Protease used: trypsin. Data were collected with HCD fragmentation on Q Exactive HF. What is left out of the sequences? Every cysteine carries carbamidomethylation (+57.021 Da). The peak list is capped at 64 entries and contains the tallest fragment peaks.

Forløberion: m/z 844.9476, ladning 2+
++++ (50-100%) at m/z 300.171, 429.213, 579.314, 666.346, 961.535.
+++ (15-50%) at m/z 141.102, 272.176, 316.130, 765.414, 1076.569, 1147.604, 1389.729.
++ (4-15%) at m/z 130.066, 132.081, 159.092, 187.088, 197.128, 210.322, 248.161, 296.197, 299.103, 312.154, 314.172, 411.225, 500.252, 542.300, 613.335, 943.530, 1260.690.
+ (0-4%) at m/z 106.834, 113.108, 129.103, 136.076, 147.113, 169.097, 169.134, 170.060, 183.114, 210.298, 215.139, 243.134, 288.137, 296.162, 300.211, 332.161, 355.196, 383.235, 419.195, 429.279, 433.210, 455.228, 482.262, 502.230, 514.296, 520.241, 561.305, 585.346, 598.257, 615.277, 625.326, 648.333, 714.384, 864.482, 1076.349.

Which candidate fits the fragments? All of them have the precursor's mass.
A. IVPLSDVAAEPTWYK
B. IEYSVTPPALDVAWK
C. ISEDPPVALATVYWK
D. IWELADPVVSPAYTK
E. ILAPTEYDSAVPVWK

Option: D; peptide: IWELADPVVSPAYTK. Matching b and y ions: 1 for A, 2 for B, 1 for C, 17 for D and 1 for E.

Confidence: 99%
Fragment annotation: {"129.10": "y1-H2O", "136.08": "immonium Y", "141.10": "int. PA-CO", "147.11": "y1", "159.09": "immonium W", "169.10": "int. PA", "169.13": "int. PV-CO", "197.13": "int. PV", "215.14": "int. EL-CO", "243.13": "int. EL", "248.16": "y2", "272.18": "a2", "288.14": "int. WE-CO", "296.16": "int. ELA-H2O", "296.20": "int. PVV", "300.17": "b2", "312.15": "int. DPV", "314.17": "int. ELA", "316.13": "int. WE", "332.16": "int. PAY", "355.20": "int. VSPA", "411.23": "y3", "419.20": "int. SPAY", "429.21": "b3", "433.21": "int. PAYT", "482.26": "y4", "500.25": "int. WELA", "542.30": "b4", "561.31": "y5-H2O", "579.31": "y5", "613.34": "b5", "648.33": "y6-H2O", "666.35": "y6", "765.41": "y7", "864.48": "y8", "943.53": "y9-H2O", "961.54": "y9", "1076.57": "y10", "1147.60": "y11", "1260.69": "y12", "1389.73": "y13"}